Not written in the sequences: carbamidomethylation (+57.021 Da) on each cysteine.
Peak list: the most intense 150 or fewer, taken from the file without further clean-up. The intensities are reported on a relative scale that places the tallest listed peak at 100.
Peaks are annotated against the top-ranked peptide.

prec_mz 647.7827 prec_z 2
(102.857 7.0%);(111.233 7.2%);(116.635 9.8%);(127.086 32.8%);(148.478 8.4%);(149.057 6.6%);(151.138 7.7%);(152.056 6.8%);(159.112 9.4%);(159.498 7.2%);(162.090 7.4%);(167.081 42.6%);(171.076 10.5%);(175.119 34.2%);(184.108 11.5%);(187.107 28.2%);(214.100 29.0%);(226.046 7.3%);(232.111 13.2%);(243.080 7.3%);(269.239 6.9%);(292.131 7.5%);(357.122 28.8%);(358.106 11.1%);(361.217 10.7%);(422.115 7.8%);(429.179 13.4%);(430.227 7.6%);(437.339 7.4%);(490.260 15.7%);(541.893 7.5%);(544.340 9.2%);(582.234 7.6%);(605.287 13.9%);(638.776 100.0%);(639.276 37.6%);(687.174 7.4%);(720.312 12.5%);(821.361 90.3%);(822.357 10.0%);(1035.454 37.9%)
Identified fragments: y1 +R at 175.119; y3 +SV at 361.217; y4 +E at 490.260; y5 +D at 605.287; y6 +D at 720.312; y7 +T at 821.361; y9 +DV at 1035.454; b2-NH3 at 243.080; b3-H2O at 357.122; b3-NH3 at 358.106; a2 at 232.111; p-H2O++ at 638.776; int(SV-CO) at 159.112; int(SV) at 187.107; p-H2O++ iso1 at 639.276; y7 iso1 at 822.357
Best candidate: QMDVTDDESVR, 0.99
Modifications: none | Calculated mass: 1293.5507 Da | Precursor mass error: +0.1 ppm | Share of listed intensity explained: 62% | Precursor neutral mass: 1293.551 Da

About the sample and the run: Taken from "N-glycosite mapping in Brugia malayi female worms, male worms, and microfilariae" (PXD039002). Sample: Brugia malayi. Experimental condition: material: whole worms; time: adult female; treatment: PNGase F deglycosylation in 18O water; extract: total tryptic peptides (no enrichment). Protease: trypsin. Acquired on Q Exactive with HCD.